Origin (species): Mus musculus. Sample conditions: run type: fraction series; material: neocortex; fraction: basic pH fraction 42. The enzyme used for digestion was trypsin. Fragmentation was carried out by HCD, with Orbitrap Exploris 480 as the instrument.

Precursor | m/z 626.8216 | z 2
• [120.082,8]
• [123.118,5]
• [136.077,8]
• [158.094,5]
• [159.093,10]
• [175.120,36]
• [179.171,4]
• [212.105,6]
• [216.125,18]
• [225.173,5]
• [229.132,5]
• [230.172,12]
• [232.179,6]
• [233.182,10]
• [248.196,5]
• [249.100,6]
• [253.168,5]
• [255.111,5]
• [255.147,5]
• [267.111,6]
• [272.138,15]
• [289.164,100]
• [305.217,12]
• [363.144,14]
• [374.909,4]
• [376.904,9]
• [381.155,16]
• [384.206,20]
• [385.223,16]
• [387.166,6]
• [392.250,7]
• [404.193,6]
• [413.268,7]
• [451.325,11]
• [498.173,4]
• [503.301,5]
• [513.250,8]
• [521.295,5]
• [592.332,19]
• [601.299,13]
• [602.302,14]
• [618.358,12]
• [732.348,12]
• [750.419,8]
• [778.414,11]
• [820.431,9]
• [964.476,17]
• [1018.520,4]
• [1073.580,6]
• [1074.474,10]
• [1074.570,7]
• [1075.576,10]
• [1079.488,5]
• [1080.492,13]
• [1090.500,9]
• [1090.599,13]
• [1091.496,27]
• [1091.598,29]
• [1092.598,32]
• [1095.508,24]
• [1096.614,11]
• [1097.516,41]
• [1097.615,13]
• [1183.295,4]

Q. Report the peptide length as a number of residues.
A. Number of residues: 8.

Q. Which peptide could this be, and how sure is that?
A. [TMTpro]-SEAWADNR
Conf.: 99%

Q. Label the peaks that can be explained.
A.
175.120 → y1
289.164 → y2
404.193 → y3
732.348 → y6
392.250 → b1
521.295 → b2
592.332 → b3
778.414 → b4
964.476 → b6
158.094 → y1-NH3
272.138 → y2-NH3
387.166 → y3-NH3
750.419 → a4
159.093 → immonium W
305.217 → cleaved tag

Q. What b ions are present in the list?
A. b1, b2, b3, b4 and b6.

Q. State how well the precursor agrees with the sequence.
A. Expected m/z 626.8157; deviation +9.4 ppm.

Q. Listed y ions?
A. y1, y2, y3 and y6.